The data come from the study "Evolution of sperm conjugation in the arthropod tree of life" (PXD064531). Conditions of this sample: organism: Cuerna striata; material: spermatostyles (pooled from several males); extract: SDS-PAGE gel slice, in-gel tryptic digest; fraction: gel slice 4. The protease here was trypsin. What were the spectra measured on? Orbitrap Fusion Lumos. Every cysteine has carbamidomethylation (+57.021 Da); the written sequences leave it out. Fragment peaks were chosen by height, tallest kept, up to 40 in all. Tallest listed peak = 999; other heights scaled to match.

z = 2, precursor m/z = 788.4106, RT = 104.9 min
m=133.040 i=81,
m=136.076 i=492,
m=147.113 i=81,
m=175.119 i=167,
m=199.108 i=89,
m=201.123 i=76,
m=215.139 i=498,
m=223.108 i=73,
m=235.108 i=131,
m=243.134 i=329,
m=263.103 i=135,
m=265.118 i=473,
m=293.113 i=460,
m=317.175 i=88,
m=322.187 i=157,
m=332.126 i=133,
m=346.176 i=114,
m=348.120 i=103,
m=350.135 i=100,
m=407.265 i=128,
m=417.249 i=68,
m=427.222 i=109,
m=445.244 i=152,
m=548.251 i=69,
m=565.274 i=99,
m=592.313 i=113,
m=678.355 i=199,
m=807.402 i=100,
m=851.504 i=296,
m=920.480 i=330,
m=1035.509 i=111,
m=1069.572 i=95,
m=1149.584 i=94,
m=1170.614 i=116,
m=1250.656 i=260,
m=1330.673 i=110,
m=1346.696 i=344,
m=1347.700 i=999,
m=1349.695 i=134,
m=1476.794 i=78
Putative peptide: YEITSMPTFVFIK, 99%
Mods: none
Formula: C76H114N14O20S
Bond coverage: 6 of 12
Precursor neutral mass: 1574.807 Da
What each peak is: 136.076 [imm(Y)], 147.113 [y1], 265.118 [a2], 293.113 [b2], 346.176 [int(PTF)], 407.265 [y3], 417.249 [y7-H2O 2+], 445.244 [int(PTFV)], 592.313 [int(PTFVF)], 851.504 [y7], 1069.572 [y9], 1170.614 [y10]